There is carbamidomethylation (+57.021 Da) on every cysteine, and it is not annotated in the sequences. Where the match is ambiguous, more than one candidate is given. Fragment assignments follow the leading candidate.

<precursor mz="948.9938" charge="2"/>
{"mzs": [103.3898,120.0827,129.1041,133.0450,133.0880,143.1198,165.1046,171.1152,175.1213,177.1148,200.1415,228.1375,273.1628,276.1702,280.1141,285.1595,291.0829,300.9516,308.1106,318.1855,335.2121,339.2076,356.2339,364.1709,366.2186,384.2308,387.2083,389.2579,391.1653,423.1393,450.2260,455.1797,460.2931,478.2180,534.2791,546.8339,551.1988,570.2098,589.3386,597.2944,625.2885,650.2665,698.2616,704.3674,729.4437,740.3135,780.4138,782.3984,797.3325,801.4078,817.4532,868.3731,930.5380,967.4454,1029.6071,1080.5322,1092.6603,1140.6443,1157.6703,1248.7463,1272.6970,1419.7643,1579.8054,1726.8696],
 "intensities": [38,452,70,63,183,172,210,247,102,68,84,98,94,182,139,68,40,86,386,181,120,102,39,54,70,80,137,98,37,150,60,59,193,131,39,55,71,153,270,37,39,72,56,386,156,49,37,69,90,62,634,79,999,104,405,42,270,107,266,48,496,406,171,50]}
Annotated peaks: 175.1213: y1+; 276.1702: y2+; 389.2579: y3+; 460.2931: y4+; 589.3386: y5+; 704.3674: y6+; 817.4532: y7+; 930.5380: y8+; 1029.6071: y9+; 1157.6703: y10+; 1272.6970: y11+; 1419.7643: y12+; 1579.8054: y13+; 1726.8696: y14+; 171.1152: b2+; 318.1855: b3+; 478.2180: b4+; 625.2885: b5+; 740.3135: b6+; 868.3731: b7+; 967.4454: b8+; 1080.5322: b9+; 1140.6443: y10-NH3+; 143.1198: a2+; 450.2260: a4+; 597.2944: a5+; 200.1415: int(QV-CO); 228.1375: int(QV); 280.1141: int(FC-CO); 308.1106: int(FC); 391.1653: int(FDQ); 423.1393: int(CFD); 455.1797: int(FCF); 551.1988: int(CFDQ); 570.2098: int(FCFD); 120.0827: F immonium; 133.0450: C(cam) immonium
Peptide: AVFCFDQVILDEAITR
Posterior probability: 99%
Modified residues: only the fixed ones
Precursor error: +14.7 ppm
Explained intensity: 76%
Backbone bonds with an ion: 14 of 15
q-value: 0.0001
Observed mass: 1895.973 Da

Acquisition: Experimental condition: material: bacterial cells; medium: meat simulation medium; time: exponential growth phase. The sample was digested using trypsin. The instrument was Q Exactive HF-X, and the fragmentation method was HCD.